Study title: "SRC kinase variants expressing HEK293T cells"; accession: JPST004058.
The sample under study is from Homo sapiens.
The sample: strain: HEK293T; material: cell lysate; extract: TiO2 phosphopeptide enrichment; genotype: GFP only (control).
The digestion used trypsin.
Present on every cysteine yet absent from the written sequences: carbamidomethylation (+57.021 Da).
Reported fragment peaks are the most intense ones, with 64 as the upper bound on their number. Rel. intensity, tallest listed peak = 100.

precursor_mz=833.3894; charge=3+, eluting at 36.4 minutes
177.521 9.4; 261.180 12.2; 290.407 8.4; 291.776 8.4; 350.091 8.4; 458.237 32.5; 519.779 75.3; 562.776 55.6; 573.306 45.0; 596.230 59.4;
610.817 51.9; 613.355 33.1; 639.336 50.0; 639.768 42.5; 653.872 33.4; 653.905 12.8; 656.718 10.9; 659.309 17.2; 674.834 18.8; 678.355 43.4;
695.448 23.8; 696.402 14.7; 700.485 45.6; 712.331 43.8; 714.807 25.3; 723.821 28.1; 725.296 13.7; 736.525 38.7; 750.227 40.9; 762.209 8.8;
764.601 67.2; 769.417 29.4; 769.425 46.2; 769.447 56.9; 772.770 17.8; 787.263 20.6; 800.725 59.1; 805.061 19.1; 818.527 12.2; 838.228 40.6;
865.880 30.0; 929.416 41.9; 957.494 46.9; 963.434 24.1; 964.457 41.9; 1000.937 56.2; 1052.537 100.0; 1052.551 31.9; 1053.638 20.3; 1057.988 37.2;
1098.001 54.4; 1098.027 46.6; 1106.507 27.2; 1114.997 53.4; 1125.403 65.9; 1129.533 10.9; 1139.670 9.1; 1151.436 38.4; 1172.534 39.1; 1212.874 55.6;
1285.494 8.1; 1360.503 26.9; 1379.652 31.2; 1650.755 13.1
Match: GVLDLDRPGEPAGEES(ph)PGPLQER
ID confidence: strong
Intensity explained: 27% | Cleavages seen: 8 of 22 | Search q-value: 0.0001 | Protein: Histone-lysine N-methyltransferase 2B (KMT2B, Q9UMN6) | Neutral mass: 2497.146 Da | Stretches of unproven order: G1-L3, D4-L5, D6-R7, P8-E10, P11-A12, S16-Q21, E22-R23
Explained peaks: 963.43 (y8) | 639.77 (y11(2+)) | 723.82 (y13(2+)) | 1000.94 (y18(2+)) | 1115.00 (y20(2+)) | 769.42 (b7) | 1052.54 (b10) | 610.82 (b12(2+)) | 639.34 (b13(2+)) | 1098.00 (b21(2+)) | 674.83 (y13-H3PO4(2+)) | 714.81 (y13-H2O(2+)) | 800.73 (precursor-H3PO4(3+))